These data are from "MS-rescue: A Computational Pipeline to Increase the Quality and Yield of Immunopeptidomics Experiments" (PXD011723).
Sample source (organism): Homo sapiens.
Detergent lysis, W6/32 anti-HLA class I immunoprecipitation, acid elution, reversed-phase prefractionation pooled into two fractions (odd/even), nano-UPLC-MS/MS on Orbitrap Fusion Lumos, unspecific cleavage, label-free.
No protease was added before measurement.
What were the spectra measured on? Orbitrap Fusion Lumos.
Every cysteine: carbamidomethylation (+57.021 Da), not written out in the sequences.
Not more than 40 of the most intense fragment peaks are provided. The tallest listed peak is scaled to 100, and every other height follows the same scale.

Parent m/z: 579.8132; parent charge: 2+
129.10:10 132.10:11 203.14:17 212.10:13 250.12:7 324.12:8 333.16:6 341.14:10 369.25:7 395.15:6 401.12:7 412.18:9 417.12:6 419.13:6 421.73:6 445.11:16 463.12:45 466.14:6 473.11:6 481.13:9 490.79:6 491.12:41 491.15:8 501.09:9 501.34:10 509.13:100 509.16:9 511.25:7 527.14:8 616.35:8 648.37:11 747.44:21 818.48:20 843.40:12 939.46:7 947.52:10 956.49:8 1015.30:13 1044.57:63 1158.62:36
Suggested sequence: NPEAVM[+15.9949]GKIAL
Confidence: confident
Formula: C50H87N13O16S
Theoretical neutral mass: 1157.6114 Da
Error: +0.3 ppm
Matched intensity: 46%
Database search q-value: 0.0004
Organism: Homo sapiens
Peak assignments:
y1: 132.10
y2: 203.14
b2: 212.10
b3-NH3: 324.12
internal M[+15.9949]GK: 333.16
b3: 341.14
b4-NH3: 395.15
b4: 412.18
y5: 501.34
b5: 511.25
y6: 648.37
y7: 747.44
y8: 818.48
b8: 843.40
b9-NH3: 939.46
y9: 947.52
b9: 956.49
y10: 1044.57
precursor: 1158.62